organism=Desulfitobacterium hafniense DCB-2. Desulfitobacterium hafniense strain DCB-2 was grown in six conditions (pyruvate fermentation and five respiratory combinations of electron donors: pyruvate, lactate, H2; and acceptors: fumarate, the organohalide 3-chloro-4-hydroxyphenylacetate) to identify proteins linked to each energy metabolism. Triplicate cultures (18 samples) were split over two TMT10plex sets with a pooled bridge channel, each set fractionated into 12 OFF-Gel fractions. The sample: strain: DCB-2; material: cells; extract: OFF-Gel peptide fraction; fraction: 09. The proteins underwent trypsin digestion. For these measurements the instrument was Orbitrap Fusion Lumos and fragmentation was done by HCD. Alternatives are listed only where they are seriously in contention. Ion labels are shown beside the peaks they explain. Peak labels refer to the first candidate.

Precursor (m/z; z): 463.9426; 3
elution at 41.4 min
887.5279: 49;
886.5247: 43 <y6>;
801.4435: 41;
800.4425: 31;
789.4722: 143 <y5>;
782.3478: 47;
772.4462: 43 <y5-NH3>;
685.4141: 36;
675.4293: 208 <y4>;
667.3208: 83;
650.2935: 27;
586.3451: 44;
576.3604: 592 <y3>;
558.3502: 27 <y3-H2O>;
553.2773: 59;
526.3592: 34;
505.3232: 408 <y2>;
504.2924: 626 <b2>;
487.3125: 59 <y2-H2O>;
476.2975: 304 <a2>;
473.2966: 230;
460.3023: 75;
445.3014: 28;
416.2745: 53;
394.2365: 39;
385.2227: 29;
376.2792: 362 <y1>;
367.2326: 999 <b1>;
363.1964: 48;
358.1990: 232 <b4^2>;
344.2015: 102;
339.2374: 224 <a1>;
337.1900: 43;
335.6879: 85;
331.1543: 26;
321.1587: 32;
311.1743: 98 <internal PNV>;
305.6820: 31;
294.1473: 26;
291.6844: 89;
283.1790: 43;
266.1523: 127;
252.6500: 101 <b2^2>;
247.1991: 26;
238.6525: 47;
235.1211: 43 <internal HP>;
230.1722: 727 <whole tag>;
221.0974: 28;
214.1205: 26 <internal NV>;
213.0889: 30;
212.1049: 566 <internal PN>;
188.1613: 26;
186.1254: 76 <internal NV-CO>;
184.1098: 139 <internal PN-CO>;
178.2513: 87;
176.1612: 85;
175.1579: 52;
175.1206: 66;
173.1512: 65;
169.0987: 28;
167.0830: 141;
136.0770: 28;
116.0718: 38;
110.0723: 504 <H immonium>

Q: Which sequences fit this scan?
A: [TMT6plex]-HHPNVAEK[TMT6plex] - 99%

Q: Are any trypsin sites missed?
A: Missed sites: 0.